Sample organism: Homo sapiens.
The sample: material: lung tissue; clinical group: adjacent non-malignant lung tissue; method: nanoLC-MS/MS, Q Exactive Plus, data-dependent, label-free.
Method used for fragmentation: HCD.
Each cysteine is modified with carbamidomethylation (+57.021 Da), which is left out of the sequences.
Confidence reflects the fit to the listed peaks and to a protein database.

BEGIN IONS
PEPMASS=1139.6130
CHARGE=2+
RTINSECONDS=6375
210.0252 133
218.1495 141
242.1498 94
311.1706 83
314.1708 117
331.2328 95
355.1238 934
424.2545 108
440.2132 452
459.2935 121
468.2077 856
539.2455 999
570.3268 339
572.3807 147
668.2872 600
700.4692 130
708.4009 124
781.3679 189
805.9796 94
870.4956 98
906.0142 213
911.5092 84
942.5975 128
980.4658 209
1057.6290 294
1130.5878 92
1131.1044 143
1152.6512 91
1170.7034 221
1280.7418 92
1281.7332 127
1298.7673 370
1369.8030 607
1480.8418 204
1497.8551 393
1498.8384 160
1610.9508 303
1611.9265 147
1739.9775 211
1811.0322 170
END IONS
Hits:
  [-17.0265]-QDQIAELQAQIDELKLQLAK | 99%
Elemental formula: C100H168N26O34
Protein match: Myosin-10 (MYH10, P35580)
Protein's organism: Homo sapiens
Neutral mass: 2277.211 Da
Residues whose order the peaks leave open: Q1-Q3, E13-L14, A19-K20
Fragment ions: {"y2+ +AK": 218.1495, "y3+ +L": 331.2328, "y4+ +Q": 459.2935, "y5+ +L": 572.3807, "y6+ +K": 700.4692, "y8+ +EL": 942.5975, "y9+ +D": 1057.6290, "y10+ +I": 1170.7034, "y11+ +Q": 1298.7673, "y12+ +A": 1369.8030, "y13+ +Q": 1497.8551, "y14+ +L": 1610.9508, "y14++": 805.9796, "y15+ +E": 1739.9775, "y15++": 870.4956, "y16+ +A": 1811.0322, "y16++": 906.0142, "b3+ +[-17.0265]-QDQ": 355.1238, "b4+ +I": 468.2077, "b5+ +A": 539.2455, "b6+ +E": 668.2872, "b7+ +L": 781.3679, "b9+ +QA": 980.4658, "y11-H2O+": 1280.7418, "y11-NH3+": 1281.7332, "y13-NH3+": 1480.8418, "a4+": 440.2132, "parent-NH3++": 1131.1044, "internal QI": 242.1498, "internal IAE": 314.1708}